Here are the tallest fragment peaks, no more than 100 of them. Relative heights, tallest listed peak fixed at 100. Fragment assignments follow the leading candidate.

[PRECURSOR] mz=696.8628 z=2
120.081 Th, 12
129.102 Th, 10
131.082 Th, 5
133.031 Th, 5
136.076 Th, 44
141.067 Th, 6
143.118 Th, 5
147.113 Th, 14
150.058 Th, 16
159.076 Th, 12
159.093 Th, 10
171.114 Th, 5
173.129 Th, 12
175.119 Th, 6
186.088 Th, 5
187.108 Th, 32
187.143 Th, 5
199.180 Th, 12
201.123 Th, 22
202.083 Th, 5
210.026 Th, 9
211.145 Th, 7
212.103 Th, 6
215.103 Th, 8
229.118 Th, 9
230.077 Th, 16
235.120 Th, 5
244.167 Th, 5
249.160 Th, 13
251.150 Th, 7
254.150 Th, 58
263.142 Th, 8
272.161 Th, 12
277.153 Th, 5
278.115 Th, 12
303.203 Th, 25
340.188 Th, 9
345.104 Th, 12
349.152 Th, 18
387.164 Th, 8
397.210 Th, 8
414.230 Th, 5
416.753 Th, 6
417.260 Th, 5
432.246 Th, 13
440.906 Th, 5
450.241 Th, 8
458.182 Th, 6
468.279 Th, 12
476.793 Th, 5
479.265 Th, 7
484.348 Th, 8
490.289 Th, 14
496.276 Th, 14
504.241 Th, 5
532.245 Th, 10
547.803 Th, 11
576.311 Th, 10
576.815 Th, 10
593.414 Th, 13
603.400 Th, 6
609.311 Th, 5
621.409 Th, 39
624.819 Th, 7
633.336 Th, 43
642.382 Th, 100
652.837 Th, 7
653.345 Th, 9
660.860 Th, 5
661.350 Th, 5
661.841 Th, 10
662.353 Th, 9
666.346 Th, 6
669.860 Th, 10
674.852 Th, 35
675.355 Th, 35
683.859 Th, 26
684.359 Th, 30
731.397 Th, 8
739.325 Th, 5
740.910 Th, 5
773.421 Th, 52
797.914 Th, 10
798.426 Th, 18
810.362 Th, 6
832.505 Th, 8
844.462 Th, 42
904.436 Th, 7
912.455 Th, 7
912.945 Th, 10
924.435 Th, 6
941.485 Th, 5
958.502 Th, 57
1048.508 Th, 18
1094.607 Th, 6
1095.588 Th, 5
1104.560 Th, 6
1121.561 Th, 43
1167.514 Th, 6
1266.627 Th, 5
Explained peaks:
ion	m/z
y6	642.382
b3-18	254.150
y9	958.502
y7	773.421
immonium Y	136.076
y10	1121.561
y8	844.462
y3	303.203
internal-YNA	349.152
internal-PLEGV	496.276
y1	147.113
y4	432.246
b3	272.161
b2	159.076
y1-18	129.102
b5-17	532.245
internal-PLE	340.188
y12-17^2 iso1	653.345
internal-PLEG	397.210
y12-17^2	652.837
b2-18	141.067
y9-17	941.485
y12^2	661.350
a3	244.167
y4-18	414.230
y11-17^2	609.311
a2	131.082
Call: ASIYNAMPLEGVK (very high, 99%)
Modified residues: none
Chemical formula: C62H101N15O19S
Calculated monoisotopic mass: 1391.7119 Da
Precursor error: -0.6 ppm
Bond coverage: 10 of 12
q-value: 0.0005
From protein: Phosphoserine aminotransferase (serC, Q8XEA7)
Protein positions: 336-348
Order not shown by the fragments: P8-L9, G11-V12

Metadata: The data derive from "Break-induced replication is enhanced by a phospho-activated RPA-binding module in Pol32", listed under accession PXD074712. The study covers Escherichia coli and Saccharomyces cerevisiae. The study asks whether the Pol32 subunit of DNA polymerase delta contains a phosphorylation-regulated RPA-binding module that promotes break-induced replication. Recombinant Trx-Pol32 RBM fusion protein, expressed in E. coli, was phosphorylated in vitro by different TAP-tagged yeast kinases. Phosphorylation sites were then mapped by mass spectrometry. Sample conditions: material: recombinant Trx-Pol32 RBM (aa 248-264) fusion protein expressed in E. coli; treatment: in vitro kinase reaction with TAP-tagged Cdc7. Proteolysis was carried out with trypsin. Acquired on Orbitrap Exploris 480 with HCD.